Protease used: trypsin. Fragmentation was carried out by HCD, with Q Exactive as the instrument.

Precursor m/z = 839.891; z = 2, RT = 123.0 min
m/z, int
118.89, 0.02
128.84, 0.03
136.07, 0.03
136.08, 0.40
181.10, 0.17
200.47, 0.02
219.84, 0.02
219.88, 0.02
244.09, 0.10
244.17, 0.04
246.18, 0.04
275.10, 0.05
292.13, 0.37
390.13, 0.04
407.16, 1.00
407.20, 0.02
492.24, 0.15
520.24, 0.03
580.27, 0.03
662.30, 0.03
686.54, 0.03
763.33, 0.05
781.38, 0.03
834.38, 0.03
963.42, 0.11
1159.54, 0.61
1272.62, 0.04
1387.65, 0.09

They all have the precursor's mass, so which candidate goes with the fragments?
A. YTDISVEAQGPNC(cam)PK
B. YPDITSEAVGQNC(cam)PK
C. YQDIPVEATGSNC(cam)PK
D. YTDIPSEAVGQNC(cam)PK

Answer: C

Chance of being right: 99%
Matched peaks: {"244.17": "y2 +PK", "763.33": "y7", "834.38": "y8 +A", "963.42": "y9 +E", "1159.54": "y11 +PV", "580.27": "y11^2+", "1272.62": "y12 +I", "1387.65": "y13 +D", "292.13": "b2 +YQ", "407.16": "b3 +D", "520.24": "b4 +I", "275.10": "b2-17", "390.13": "b3-17", "492.24": "a4", "244.09": "int(QD)", "136.08": "immonium Y"}